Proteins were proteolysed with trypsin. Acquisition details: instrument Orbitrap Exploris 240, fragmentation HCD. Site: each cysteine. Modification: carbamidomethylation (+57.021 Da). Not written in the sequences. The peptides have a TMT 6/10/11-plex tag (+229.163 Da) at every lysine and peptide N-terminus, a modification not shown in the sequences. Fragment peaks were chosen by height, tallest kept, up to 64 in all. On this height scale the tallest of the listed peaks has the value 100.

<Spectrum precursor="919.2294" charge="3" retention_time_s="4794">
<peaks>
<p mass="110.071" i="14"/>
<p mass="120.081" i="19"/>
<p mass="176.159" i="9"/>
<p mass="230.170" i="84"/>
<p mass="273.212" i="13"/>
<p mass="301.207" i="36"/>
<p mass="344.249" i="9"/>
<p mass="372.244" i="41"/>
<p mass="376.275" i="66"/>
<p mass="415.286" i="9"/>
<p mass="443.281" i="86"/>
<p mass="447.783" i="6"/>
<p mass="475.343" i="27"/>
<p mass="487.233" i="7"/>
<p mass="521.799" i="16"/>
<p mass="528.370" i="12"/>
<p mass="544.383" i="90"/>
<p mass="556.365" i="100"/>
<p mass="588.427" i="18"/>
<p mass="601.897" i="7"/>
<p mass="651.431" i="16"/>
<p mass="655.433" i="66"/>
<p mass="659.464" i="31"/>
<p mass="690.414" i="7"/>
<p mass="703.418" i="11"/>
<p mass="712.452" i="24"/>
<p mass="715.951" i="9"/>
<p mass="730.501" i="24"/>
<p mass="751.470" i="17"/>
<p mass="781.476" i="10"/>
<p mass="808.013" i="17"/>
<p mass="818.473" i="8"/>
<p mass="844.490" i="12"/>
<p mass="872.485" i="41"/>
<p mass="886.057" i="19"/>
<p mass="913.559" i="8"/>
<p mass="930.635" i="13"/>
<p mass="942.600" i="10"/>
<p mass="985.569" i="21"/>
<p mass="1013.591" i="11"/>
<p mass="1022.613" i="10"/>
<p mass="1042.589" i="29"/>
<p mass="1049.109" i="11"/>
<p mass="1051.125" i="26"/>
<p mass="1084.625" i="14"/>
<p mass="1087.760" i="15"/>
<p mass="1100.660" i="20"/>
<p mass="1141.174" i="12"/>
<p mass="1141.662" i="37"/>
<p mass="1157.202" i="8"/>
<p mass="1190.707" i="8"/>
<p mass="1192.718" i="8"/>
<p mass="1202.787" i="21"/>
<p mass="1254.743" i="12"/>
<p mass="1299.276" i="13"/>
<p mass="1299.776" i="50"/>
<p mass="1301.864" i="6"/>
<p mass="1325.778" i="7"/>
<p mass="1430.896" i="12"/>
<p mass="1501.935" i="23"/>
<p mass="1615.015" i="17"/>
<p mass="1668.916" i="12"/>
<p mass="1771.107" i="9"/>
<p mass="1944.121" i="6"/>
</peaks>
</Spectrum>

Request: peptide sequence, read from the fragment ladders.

Precursor neutral mass is 2754.666 Da (m/z 919.2294, charge state 3+).

Take water plus a proton (19.018) as the start and read the y series from the C-terminus:
y1 376.275: +357.257 = K(+229.16)
y2 475.343: +99.068 = V
y3 588.427: +113.084 = L/I
y4 659.464: +71.037 = A
y5 730.501: +71.037 = A
y6 1087.760: +357.259 = K(+229.16)
y7 1202.787: +115.027 = D
y8 1301.864: +99.077 = V
y9 1430.896: +129.032 = E
y10 1501.935: +71.039 = A
y11 1615.015: +113.080 = L/I
y(n) 1771.107: +156.092 = a gap consistent with R, or G + V
Taking the last y ion from MH+ leaves 984.57 = a gap, not read here

From a start of one proton (1.007), the b ions read from the N-terminal end:
b1 301.207: +300.200 = A with the terminal +229.16
b2 372.244: +71.037 = A
b3 443.281: +71.037 = A
b4 556.365: +113.084 = L/I
b5 655.433: +99.068 = V
b6 712.452: +57.019 = G
b7 872.485: +160.033 = C(+57.02)
b8 985.569: +113.084 = L/I
b9 1042.589: +57.020 = G
b10 1141.662: +99.073 = V
b11 1254.743: +113.081 = L/I
b12 1325.778: +71.035 = A
b(n) 1668.916: +343.138 = a gap, not read here

It matches AAAIVGCIGVIAEVDKAALVK, which is 2754.665 Da by calculation. These steps cannot tell L from I.

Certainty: 99%
Peaks accounted for:
y1 376.275
y2 475.343
y3 588.427
y4 659.464
y5 730.501
y6 1087.760
y6(2+) 544.383
y7 1202.787
y7(2+) 601.897
y8 1301.864
y8(2+) 651.431
y9 1430.896
y9(2+) 715.951
y10 1501.935
y10(2+) 751.470
y11 1615.015
y11(2+) 808.013
y13 1771.107
y13(2+) 886.057
y14(2+) 942.600
y15(2+) 1022.613
y16(2+) 1051.125
y17(2+) 1100.660
y18(2+) 1157.202
y19(2+) 1192.718
b1 301.207
b2 372.244
b3 443.281
b4 556.365
b5 655.433
b6 712.452
b7 872.485
b8 985.569
b9 1042.589
b10 1141.662
b11 1254.743
b12 1325.778
b15 1668.916
b16(2+) 1013.591
b17(2+) 1049.109
b18(2+) 1084.625
b19(2+) 1141.174
b20(2+) 1190.707
a1 273.212
a2 344.249
a3 415.286
a4 528.370
a7 844.490
prec-NH3(3+) 913.559
cleaved tag 230.170